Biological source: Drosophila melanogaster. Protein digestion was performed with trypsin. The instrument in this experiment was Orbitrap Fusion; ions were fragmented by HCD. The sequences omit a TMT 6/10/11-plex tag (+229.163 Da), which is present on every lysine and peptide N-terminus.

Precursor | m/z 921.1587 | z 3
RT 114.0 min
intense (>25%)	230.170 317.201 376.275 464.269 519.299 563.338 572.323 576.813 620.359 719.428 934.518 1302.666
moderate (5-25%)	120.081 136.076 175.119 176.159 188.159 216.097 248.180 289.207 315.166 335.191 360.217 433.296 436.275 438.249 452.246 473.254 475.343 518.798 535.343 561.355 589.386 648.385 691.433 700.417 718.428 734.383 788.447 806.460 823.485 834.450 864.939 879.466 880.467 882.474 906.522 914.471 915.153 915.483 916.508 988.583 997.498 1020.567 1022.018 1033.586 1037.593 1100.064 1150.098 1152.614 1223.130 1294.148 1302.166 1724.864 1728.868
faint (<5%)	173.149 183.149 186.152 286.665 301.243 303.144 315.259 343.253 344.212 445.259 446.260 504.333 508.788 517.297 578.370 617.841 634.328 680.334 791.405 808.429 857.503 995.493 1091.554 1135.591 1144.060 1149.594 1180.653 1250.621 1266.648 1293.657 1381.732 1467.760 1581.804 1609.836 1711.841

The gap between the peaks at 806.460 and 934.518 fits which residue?
Peak-to-peak difference 128.058; matches glutamine (Q), residue mass 128.059.

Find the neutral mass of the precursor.
2760.454 Da; that is (m/z − 1.00728) times 3.

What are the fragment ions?
- 376.275: y1 +K
- 475.343: y2 +V
- 589.386: y3 +N
- 718.428: y4 +E
- 1037.593: y6 +YR
- 519.299: y6^2
- 1152.614: y7 +D
- 576.813: y7^2
- 634.328: y8^2 +D
- 1467.760: y10 +SL
- 734.383: y10^2
- 1581.804: y11 +N
- 791.405: y11^2
- 1728.868: y12 +F
- 864.939: y12^2
- 914.471: y13^2 +V
- 1022.018: y15^2 +SQ
- 1100.064: y17^2 +GV
- 1149.594: y18^2 +V
- 1223.130: y19^2 +F
- 317.201: b1 +S
- 464.269: b2 +F
- 563.338: b3 +V
- 620.359: b4 +G
- 719.428: b5 +V
- 806.460: b6 +S
- 934.518: b7 +Q
- 1033.586: b8 +V
- 1180.653: b9 +F
- 1381.732: b11 +NS
- 1609.836: b13 +LD
- 1724.864: b14 +D
- 1144.060: b18^2
- 700.417: y4-H2O
- 857.503: y5-NH3
- 1020.567: y6-NH3
- 1135.591: y7-NH3
- 1250.621: y8-NH3
- 1711.841: y12-NH3
- 1091.554: y17-NH3^2
- 446.260: b2-H2O
- 788.447: b6-H2O
- 916.508: b7-H2O
- 289.207: a1
- 436.275: a2
- 535.343: a3
- 691.433: a5
- 906.522: a7
- 915.153: parent-H2O^3
- 915.483: parent-NH3^3
- 216.097: int SQ
- 315.166: int VSQ
- 120.081: immonium F
- 136.076: immonium Y
- 230.170: whole tag
- 1150.098: y18^2 isotope

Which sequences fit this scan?
SFVGVSQVFNSLDDYRENVK
Confidence in the match: confident

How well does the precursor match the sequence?
The m/z calculates to 921.1569, so the error is +2.0 ppm.

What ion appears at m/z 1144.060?
The peak at m/z 1144.060 is assigned to b18^2, which represents the first 18 residues (SFVGVSQVFNSLDDYREN), charge 2+.

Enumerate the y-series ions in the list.
y1, y2, y3, y4, y6, y7, y8, y10, y11, y12, y13, y15, y17, y18 and y19.